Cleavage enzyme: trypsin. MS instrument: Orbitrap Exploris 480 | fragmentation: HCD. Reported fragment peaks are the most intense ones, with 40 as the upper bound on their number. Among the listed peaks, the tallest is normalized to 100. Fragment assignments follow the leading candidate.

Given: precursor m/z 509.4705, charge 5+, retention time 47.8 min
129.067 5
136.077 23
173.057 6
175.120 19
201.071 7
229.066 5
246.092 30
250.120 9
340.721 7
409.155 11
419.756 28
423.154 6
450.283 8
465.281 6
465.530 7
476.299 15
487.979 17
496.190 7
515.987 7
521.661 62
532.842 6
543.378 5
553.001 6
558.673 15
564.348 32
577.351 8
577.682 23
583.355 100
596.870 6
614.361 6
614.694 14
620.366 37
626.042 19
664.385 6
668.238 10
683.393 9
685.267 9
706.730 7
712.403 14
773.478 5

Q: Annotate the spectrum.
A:
136.077 → imm Y
173.057 → int(GD)
175.120 → y1
229.066 → b2-17
246.092 → b2
340.721 → y5(2+)
409.155 → b3
419.756 → y7(2+)
423.154 → int(YSGD)
450.283 → y11(3+)
476.299 → y8(2+)
487.979 → y12(3+)
496.190 → b4
521.661 → y13(3+)
532.842 → y9(2+)
543.378 → y4
564.348 → y14(3+)
583.355 → y15(3+)
596.870 → y10(2+)
626.042 → y16(3+)
664.385 → y17(3+)
668.238 → b6
683.393 → y18(3+)
712.403 → y19(3+)
773.478 → y13-17(2+)

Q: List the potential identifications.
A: MNYSGDQGQTIRQLISAHVLRR (prob. 0.99)